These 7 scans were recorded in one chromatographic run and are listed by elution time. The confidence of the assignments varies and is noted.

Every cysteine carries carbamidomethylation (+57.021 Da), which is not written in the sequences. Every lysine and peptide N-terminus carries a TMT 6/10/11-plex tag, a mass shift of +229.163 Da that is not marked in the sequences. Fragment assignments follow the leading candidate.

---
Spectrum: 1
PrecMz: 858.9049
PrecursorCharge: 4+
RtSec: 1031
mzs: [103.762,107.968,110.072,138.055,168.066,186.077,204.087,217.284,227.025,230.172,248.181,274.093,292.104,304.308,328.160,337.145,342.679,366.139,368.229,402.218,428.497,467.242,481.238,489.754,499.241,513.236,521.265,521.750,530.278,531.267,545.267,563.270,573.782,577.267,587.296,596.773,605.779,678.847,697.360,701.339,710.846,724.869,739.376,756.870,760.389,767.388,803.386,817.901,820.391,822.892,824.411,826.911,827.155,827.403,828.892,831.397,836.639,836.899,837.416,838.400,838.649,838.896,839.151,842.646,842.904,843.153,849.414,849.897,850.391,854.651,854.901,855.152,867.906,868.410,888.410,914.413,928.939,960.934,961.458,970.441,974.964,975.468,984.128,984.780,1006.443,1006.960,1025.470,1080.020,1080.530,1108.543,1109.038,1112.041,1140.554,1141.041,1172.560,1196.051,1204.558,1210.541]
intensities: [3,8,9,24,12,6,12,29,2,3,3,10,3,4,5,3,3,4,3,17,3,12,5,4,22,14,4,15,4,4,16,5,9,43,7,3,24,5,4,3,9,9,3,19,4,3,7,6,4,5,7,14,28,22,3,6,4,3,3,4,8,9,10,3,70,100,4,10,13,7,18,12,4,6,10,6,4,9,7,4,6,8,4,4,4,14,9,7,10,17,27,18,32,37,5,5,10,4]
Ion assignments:
imm(H): 110.072
tag ion: 230.172
y3-NH3: 328.160
b2: 402.218
b8²⁺: 513.236
b3: 530.278
b9²⁺: 577.267
b4: 587.296
b10-H2O²⁺: 596.773
b10²⁺: 605.779
b12²⁺: 710.846
y15-CH4SO²⁺: 724.869
y15²⁺: 756.870
b6-CH4SO: 767.388
b14²⁺: 803.386
y17-CH4SO²⁺: 817.901
b7-CH4SO: 824.411
b6: 831.397
p-CH4SO⁴⁺: 842.904
p-CH4SO⁴⁺ M+1: 843.153
y17²⁺: 849.897
y17²⁺ M+1: 850.391
p-NH3⁴⁺: 854.651
p-NH3⁴⁺ M+1: 854.901
p-NH3⁴⁺ M+2: 855.152
b15²⁺: 867.906
b15²⁺ M+1: 868.410
b7: 888.410
y18²⁺: 914.413
b17²⁺: 960.934
y20-CH4SO²⁺: 974.964
y20-CH4SO²⁺ M+1: 975.468
y20²⁺: 1006.960
b8: 1025.470
y23-CH4SO²⁺: 1108.543
y23-CH4SO²⁺ M+1: 1109.038
y22²⁺: 1112.041
y23²⁺: 1140.554
b21²⁺: 1172.560
y24-NH3²⁺: 1196.051
y24²⁺: 1204.558
b10: 1210.541
Interpretation: GDQGPM(ox)GHQGPIGQEGEP(ox)GRPGSP(ox)GLP(ox)GM(ox)P(ox)GR, outside chance, 30%; else other, favoured, 70%

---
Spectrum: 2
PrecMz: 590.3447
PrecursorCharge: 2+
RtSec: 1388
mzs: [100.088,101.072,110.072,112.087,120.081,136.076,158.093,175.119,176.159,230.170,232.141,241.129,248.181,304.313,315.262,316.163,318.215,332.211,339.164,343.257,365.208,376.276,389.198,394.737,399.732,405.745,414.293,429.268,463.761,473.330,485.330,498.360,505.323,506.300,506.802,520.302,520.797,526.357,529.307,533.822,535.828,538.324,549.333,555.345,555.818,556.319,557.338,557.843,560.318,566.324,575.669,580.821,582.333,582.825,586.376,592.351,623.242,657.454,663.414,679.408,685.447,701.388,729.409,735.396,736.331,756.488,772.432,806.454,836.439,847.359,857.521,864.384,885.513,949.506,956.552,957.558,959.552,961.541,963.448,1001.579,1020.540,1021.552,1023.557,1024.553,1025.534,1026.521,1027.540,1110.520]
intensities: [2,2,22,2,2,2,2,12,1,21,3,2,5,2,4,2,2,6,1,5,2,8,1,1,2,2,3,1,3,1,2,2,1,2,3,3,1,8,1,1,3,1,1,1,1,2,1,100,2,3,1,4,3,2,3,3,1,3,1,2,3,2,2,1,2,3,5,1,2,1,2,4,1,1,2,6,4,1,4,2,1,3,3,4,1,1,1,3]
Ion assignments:
imm(R-NH3): 112.087
y1-NH3: 158.093
y1: 175.119
tag ion: 230.170
a1: 315.262
y6-NH3²⁺: 339.164
b1: 343.257
b2: 414.293
b3: 485.330
y5-CH4SO: 529.307
p-CH4SO²⁺: 557.843
b4: 586.376
a5: 657.454
b5: 685.447
b6: 756.488
y8-CH4SO: 772.432
y8: 836.439
b7: 857.521
Interpretation: LAATVATM(ox)R via the M+1 peak, probable, 90%
PTMs: oxidation on M8
Calculated mass: 1177.6692 Da

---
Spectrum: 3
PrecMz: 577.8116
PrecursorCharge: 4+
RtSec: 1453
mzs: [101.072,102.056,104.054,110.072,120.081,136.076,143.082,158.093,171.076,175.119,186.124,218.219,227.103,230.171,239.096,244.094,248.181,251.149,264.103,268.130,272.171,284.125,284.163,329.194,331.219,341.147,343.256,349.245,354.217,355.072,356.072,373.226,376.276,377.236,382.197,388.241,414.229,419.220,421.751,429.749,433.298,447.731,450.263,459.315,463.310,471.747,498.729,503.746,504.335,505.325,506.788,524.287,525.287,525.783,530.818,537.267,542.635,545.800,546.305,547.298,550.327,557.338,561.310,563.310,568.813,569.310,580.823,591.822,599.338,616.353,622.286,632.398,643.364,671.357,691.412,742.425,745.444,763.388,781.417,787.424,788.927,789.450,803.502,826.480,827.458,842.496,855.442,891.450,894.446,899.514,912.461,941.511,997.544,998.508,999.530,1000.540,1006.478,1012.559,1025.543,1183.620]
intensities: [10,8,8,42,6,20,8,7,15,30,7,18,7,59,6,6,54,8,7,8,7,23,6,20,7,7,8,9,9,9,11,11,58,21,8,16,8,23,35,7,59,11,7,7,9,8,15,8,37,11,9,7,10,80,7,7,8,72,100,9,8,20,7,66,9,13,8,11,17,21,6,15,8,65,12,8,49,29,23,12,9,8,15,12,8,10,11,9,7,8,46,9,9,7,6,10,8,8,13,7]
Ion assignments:
tag ion: 230.171
P(ox)GP internal: 268.130
GP(ox)P(ox) internal: 284.125
b1: 331.219
GP(ox)P(ox)G internal: 341.147
y6²⁺: 373.226
y1: 376.276
b2: 388.241
y7²⁺: 421.751
y2: 433.298
y8²⁺: 450.263
y3: 504.335
y9²⁺: 506.788
y10²⁺: 563.310
y11²⁺: 591.822
y5: 632.398
a5: 643.364
b5: 671.357
y6: 745.444
y7: 842.496
b7: 855.442
b8-H2O: 894.446
y8: 899.514
b8: 912.461
y9: 1012.559
b9: 1025.543
b11: 1183.620
Interpretation: TGP(ox)P(ox)GPSGITGP(ox)P(ox)GPP(ox)GAAGK, favoured, 75%; else other, outside chance, 25%

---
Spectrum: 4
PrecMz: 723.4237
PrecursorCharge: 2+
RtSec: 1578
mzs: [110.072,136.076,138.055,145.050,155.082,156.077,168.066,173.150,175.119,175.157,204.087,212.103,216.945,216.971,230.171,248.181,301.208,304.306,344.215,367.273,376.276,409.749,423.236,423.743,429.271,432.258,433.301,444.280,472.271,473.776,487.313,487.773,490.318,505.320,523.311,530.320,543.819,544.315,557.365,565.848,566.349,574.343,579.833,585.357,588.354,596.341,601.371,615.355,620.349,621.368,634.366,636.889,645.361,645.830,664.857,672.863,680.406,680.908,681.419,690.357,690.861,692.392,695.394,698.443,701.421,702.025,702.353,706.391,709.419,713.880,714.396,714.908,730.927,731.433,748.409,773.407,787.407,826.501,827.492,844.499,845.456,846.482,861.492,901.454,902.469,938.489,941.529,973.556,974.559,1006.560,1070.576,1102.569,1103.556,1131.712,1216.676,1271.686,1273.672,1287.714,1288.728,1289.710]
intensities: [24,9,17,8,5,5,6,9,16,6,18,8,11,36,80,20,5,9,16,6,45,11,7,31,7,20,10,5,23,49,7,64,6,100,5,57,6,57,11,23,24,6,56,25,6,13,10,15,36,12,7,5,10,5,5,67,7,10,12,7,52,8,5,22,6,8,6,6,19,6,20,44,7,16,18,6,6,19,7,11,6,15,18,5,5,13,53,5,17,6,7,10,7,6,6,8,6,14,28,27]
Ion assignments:
tag ion: 230.171
b1: 344.215
y1: 376.276
a2: 444.280
b2: 472.271
y2-H2O: 487.313
y2: 505.320
a3: 557.365
b3: 585.357
y3: 620.349
b4-NH3: 681.419
b4: 698.443
p-NH3²⁺: 714.908
y4: 748.409
b5: 826.501
y5: 861.492
b6: 941.529
b7: 1070.576
Interpretation: NQILQN(deam)EK, secure, 99%
PTMs: deamidation on N6
Calculated mass: 1444.8291 Da

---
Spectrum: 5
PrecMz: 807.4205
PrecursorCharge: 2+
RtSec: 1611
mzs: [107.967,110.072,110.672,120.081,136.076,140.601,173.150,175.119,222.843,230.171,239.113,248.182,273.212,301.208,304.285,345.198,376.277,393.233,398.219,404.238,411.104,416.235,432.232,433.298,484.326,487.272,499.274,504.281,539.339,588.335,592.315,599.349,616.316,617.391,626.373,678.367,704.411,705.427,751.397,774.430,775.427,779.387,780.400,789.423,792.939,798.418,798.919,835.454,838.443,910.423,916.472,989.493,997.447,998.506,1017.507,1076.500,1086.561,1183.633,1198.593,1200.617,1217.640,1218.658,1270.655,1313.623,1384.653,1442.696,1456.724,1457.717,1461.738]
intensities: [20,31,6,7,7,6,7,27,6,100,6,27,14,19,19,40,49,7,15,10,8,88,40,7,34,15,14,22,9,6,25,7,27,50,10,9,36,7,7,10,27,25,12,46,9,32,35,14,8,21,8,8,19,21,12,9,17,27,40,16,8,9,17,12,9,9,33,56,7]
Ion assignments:
imm(Y): 136.076
tag ion: 230.171
a1: 273.212
b1: 301.208
y1: 376.277
b2-H2O: 398.219
b2: 416.235
y2: 433.298
b3: 487.272
b4: 616.316
y4: 617.391
y5: 704.411
b5: 779.387
p-H2O²⁺: 798.418
p-H2O²⁺ M+1: 798.919
y6: 835.454
b6: 910.423
b7: 997.447
y7: 998.506
b8-H2O: 1076.500
y9: 1198.593
y10: 1313.623
Interpretation: AN(deam)AEYMSPSGK, secure, 99%
PTMs: deamidation on N2
Calculated mass: 1612.8173 Da

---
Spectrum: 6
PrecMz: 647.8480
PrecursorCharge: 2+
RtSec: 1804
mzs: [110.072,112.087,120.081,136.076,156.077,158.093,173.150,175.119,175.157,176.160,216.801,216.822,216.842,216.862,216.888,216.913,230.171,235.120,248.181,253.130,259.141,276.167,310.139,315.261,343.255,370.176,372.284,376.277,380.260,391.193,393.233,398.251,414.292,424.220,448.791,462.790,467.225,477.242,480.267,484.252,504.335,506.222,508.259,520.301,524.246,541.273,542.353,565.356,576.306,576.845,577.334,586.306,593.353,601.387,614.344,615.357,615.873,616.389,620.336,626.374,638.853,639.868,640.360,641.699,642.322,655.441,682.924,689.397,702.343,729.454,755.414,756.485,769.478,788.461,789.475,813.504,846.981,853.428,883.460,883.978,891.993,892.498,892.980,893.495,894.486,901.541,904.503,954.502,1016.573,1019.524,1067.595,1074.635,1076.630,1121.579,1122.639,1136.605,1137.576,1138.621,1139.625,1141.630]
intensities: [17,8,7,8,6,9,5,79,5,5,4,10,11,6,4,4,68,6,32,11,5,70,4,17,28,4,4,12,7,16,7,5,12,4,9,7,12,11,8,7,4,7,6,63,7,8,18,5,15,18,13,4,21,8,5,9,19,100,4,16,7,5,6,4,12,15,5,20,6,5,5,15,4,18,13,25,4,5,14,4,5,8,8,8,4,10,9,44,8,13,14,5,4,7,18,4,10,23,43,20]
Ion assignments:
imm(R-NH3): 112.087
imm(Y): 136.076
y1-NH3: 158.093
y1: 175.119
tag ion: 230.171
y2-NH3: 259.141
y2: 276.167
y3: 391.193
b1: 393.233
b2: 480.267
y4: 506.222
a3: 565.356
b3: 593.353
p-H2O²⁺: 638.853
y6: 702.343
b5: 789.475
b6: 904.503
b7: 1019.524
Interpretation: YSIPVN(deam)DTR, secure, 99%
PTMs: deamidation on N6
Calculated mass: 1293.6768 Da

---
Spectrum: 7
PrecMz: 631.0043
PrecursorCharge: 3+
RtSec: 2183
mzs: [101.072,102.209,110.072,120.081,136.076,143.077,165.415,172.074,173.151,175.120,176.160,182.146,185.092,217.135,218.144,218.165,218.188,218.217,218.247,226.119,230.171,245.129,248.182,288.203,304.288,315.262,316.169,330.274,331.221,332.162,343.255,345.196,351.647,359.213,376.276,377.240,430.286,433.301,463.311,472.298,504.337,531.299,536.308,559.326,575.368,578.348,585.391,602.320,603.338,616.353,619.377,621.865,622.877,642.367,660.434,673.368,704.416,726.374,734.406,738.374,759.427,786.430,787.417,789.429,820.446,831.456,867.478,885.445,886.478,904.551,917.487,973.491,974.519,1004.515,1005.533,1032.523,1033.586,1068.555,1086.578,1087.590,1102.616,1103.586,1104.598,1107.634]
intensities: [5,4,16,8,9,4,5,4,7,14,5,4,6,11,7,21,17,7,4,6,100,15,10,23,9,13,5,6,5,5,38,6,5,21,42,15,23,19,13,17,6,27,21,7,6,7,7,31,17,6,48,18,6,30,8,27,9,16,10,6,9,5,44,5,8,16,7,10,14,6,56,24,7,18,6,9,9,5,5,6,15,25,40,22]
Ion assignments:
imm(F): 120.081
y1: 175.120
APG internal: 226.119
tag ion: 230.171
PFA internal: 316.169
a1: 331.221
y3-NH3: 332.162
b1: 359.213
b2: 472.298
b3: 559.326
y6: 602.320
b4: 616.353
b5: 673.368
b6: 787.417
y8: 820.446
b7: 886.478
y9: 917.487
y10: 1004.515
y11-NH3: 1086.578
y11-NH3 M+1: 1087.590
y11: 1103.586
y11 M+1: 1104.598
Interpretation: EISGGNVSPFAPGVSSR via the M+1 peak, secure, 99%
PTMs: only the fixed ones
Calculated mass: 1888.9846 Da

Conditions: Sampled organism(s): Rattus norvegicus. Conditions of this sample: material: adenohypophysis; multiplexed conditions: negative control and GnRH (gonadorelin) treated. Proteolysis was carried out with trypsin. Acquisition: HCD on Q Exactive HF.